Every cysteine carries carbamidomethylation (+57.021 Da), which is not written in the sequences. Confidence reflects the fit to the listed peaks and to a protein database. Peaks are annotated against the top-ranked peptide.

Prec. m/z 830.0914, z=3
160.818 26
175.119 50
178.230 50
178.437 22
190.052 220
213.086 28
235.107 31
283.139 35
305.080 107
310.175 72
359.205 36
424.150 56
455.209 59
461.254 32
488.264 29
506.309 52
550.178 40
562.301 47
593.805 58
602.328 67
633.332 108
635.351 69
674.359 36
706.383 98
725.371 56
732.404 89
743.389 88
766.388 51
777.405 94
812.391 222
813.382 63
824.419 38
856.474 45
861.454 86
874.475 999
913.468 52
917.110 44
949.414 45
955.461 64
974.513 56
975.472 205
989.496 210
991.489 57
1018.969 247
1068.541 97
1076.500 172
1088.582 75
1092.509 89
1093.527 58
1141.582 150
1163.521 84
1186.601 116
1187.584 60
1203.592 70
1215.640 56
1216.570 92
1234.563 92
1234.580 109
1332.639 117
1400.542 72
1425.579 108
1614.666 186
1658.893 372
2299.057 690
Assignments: 175.119 (y1 +R), 461.254 (y4 +SAQ), 562.301 (y5 +T), 633.332 (y6 +A), 732.404 (y7 +V), 861.454 (y8 +E), 974.513 (y9 +L), 1186.601 (y11 +PD), 593.805 (y11^2), 955.461 (b9), 1068.541 (b10 +L), 1215.640 (b11 +F), 824.419 (precursor-NH3^3)
Putative IDs:
- IPSTLDNVDLFSPDLEVATSAQR: probable
Modifications: none; Molecular formula: C108H174N28O39; Calculated monoisotopic mass: 2487.2493 Da; Bonds covered: 11 of 22; Measured neutral mass: 2487.252 Da; Order not shown by the fragments: I1-D9, P13-D14, S20-Q22

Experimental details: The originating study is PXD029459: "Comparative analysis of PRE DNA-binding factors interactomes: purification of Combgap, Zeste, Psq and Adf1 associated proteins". Source organism: Drosophila melanogaster. Experimental condition: strain: S2 cells; material: nuclear extract; extract: immunoprecipitation eluate. Protease for the digest: trypsin. Instrument | Orbitrap Fusion Lumos.